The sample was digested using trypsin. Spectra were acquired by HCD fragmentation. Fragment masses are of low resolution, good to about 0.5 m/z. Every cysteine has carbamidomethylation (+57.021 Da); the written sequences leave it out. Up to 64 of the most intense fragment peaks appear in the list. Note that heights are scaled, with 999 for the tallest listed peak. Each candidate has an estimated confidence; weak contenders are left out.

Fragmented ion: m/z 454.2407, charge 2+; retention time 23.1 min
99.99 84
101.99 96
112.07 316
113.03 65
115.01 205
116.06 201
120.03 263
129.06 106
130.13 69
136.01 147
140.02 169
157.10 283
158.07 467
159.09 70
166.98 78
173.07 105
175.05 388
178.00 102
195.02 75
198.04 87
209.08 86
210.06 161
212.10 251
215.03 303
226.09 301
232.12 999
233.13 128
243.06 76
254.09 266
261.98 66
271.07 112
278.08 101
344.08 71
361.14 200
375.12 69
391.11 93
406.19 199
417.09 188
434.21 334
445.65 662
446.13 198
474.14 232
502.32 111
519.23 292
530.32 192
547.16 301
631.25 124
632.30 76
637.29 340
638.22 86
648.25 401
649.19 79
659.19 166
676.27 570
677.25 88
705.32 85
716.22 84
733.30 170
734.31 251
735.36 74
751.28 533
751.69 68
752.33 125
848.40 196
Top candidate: RNYLEGR (confidence 0.99)
Modifications: none
Elemental formula: C38H62N14O12
Theoretical neutral mass: 906.4672 Da
Error: -0.3 ppm
Explained intensity: 63%
Observed mass: 906.467 Da
Residues whose order the peaks leave open: none
Annotation: {"a1": 129.06, "imm Y": 136.01, "y1-H2O": 157.10, "y1-NH3": 158.07, "y1": 175.05, "y2-NH3": 215.03, "y2": 232.12, "a2": 243.06, "b2-NH3": 254.09, "b2": 271.07, "y3-NH3": 344.08, "y3": 361.14, "a3": 406.19, "b3-NH3": 417.09, "b3": 434.21, "p-H2O^2+": 445.65, "y4": 474.14, "a4": 519.23, "b4": 547.16, "y5": 637.29, "y5 isotope": 638.22, "b5-NH3": 659.19, "b5": 676.27, "b5 isotope": 677.25, "a6": 705.32, "b6-NH3": 716.22, "b6": 733.30, "y6-NH3": 734.31, "y6-NH3 isotope": 735.36, "y6": 751.28}